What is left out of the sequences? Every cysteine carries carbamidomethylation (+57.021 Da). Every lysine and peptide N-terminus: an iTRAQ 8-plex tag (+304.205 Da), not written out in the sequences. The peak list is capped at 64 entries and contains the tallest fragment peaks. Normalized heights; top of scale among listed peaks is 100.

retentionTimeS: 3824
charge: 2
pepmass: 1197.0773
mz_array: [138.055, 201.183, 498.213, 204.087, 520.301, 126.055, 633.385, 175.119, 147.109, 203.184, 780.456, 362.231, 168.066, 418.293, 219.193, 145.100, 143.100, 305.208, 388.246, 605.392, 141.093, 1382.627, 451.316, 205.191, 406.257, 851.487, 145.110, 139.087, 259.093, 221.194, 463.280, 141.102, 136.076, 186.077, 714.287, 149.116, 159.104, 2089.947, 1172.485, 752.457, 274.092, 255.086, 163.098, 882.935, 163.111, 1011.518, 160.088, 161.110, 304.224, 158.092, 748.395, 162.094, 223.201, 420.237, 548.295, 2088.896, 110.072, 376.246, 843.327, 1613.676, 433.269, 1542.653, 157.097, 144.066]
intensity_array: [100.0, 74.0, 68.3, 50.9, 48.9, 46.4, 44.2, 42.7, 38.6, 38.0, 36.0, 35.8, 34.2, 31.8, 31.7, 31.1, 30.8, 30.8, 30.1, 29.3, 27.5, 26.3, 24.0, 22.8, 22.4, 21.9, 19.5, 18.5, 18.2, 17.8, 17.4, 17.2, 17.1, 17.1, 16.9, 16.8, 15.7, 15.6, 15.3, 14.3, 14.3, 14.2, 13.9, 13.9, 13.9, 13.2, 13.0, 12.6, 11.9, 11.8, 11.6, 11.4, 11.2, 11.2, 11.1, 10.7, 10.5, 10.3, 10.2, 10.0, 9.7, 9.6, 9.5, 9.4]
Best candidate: TGGLFACPLSLEETDCYR (almost certain, 99%)
Modified residues: only the fixed ones
Elemental formula: C96[13C]7H161N26[15N]O34S2
Intensity explained: 31%
Bond coverage: 12 of 17
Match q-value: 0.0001
Protein: Integrin alpha-7 (ITGA7, Q13683)
Position in protein: 88-105
Organism: Homo sapiens
Stretches of unproven order: P8-L9, S10-E12, T14-D15, C16-Y17
Explained peaks:
498.21	y3
520.30	b3
633.39	b4
175.12	y1
780.46	b5
605.39	a4
1382.63	y11
406.26	b1
851.49	b6
463.28	b2
136.08	imm Y
714.29	y5
1172.49	y9
752.46	a5
1011.52	b7
158.09	y1-NH3
843.33	y6
1613.68	y13
1542.65	y12

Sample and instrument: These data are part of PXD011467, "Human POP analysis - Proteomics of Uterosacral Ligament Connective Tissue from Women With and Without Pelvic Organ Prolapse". The sample comes from Homo sapiens. Sample details: material: uterosacral ligament connective tissue. Digest: trypsin. The peptides were measured on Q Exactive.